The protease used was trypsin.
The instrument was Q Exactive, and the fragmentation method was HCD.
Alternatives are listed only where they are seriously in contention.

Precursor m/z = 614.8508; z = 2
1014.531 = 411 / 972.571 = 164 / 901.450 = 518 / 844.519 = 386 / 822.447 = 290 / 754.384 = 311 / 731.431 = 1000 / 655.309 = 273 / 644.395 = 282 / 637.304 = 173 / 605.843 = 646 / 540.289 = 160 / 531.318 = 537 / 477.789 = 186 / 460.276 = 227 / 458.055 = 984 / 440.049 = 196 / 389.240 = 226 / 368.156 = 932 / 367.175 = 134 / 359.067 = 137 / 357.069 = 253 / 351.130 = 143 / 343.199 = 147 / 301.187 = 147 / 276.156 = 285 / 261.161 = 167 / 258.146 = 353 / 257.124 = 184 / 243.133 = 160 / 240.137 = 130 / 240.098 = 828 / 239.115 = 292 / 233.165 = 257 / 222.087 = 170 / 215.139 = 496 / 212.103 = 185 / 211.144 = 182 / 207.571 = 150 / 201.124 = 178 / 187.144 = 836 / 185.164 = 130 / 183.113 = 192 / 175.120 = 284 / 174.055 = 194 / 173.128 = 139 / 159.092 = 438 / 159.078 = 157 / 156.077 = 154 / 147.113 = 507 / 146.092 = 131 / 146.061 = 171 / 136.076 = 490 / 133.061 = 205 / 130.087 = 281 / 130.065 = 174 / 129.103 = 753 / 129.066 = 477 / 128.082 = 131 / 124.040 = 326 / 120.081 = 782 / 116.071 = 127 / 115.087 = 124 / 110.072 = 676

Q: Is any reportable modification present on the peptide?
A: Modifications to report: none.

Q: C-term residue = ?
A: K (lysine).

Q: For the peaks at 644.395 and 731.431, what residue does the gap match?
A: Between the peaks lies a gap of 87.036, matching serine (S), for which the residue mass is 87.032.

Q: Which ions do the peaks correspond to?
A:
- 147.113: y1
- 276.156: y2
- 389.240: y3
- 460.276: y4
- 531.318: y5
- 644.395: y6
- 731.431: y7
- 844.519: y8
- 972.571: y9
- 257.124: b2
- 129.103: y1-H2O
- 130.087: y1-NH3
- 258.146: y2-H2O
- 477.789: y9-H2O^2+
- 239.115: b2-H2O
- 240.098: b2-NH3
- 367.175: b3-H2O
- 368.156: b3-NH3
- 822.447: b8-H2O
- 605.843: parent-H2O^2+
- 343.199: SIAA internal

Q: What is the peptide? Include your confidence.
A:
* QQQLSIAALEK - 99%

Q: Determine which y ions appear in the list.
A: y1, y2, y3, y4, y5, y6, y7, y8 and y9.

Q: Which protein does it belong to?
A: ATP-dependent RNA helicase (BJF96_g8846, A0AA44WEW0), residues 26 to 36; the same sequence is also encoded elsewhere (other genes: 1).